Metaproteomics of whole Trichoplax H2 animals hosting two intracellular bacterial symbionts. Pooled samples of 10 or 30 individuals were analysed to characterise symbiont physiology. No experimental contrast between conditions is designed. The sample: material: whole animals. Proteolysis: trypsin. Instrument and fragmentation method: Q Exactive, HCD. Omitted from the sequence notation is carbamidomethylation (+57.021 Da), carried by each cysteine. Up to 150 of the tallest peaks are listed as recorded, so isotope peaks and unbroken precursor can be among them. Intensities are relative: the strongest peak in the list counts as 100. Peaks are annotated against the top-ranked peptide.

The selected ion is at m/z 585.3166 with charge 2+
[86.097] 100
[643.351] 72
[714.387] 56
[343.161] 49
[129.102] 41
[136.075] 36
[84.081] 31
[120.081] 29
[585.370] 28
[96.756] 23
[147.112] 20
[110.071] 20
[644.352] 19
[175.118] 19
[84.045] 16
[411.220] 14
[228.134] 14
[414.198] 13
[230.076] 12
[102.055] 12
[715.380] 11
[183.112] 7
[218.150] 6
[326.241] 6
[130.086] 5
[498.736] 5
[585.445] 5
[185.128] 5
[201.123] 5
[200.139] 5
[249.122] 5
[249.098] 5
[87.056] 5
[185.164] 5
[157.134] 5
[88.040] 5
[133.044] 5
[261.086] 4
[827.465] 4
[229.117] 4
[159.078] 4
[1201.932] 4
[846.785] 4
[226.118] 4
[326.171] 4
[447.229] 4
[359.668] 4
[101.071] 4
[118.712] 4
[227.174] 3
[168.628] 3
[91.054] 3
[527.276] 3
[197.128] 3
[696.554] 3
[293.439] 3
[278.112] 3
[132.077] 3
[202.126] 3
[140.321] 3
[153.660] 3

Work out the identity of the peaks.
y1 +R: 175.118
y4 +SAN: 447.229
y6 +PV: 643.351
y7 +A: 714.387
y8 +I: 827.465
b2 +LN: 228.134
b3 +D: 343.161
b5 +IA: 527.276
a2: 200.139
IA-CO internal: 157.134
IA internal: 185.128
PV internal: 197.128
DI-CO internal: 201.123
DI internal: 229.117
ND internal: 230.076
NDIA internal: 414.198
imm L/I: 86.097
imm N: 87.056
imm D: 88.040
y6 isotope: 644.352

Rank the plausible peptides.
LNDIAPVSANR
Certainty: 99%
Could also be: none in contention

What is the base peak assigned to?
The ion imm L/I gives the peak at m/z 86.097; it corresponds to the immonium ion of leucine or isoleucine.

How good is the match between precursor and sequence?
That is an error of -1.2 ppm, since the calculated m/z is 585.3173.

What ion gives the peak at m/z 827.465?
The annotation at m/z 827.465 is y8, which stands for the last 8 residues (IAPVSANR), charge 1+.